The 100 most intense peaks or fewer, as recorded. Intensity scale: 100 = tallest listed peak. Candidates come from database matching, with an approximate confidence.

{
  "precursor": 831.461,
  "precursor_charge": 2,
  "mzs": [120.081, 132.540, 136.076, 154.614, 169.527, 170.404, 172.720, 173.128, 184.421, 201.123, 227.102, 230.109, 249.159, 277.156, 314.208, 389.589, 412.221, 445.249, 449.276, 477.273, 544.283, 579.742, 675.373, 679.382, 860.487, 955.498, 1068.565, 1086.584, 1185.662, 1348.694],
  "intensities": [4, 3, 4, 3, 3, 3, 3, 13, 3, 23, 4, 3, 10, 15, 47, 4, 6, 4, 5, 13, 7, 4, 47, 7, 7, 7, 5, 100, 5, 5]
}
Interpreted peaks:
675.373	y6
860.487	y8 +GK
1086.584	y10 +PE
1185.662	y11 +V
201.123	b2 +SI
314.208	b3 +L
477.273	b4 +Y
1068.565	y10-H2O
173.128	a2
449.276	a4
227.102	int PE
249.159	int LY-CO
277.156	int LY
412.221	int PEGK
120.081	Imm-F
136.076	Imm-Y
Best candidate: SILYVPEGKPGLFEL (90%)
Modifications: none | Chemical formula: C80H124N16O22 | Matched intensity: 84% | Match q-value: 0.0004 | Source protein: Heat shock protein 75 kDa, mitochondrial (LOC113508241, A0A7E5X1F1) | Precursor neutral mass: 1660.907 Da | Specificity: one end was not made by the enzyme

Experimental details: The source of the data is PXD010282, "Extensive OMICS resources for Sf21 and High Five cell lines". Organisms in this study: Spodoptera frugiperda and Trichoplusia ni. Conditions of this sample: strain: High Five; material: cells; extract: tryptic peptides, high pH reversed-phase prefractionated; method: MaxQuant Andromeda peak list, HCD FTMS. Digestion: trypsin. Where isotope peaks gave a fragment's charge, it was converted to its singly charged m/z.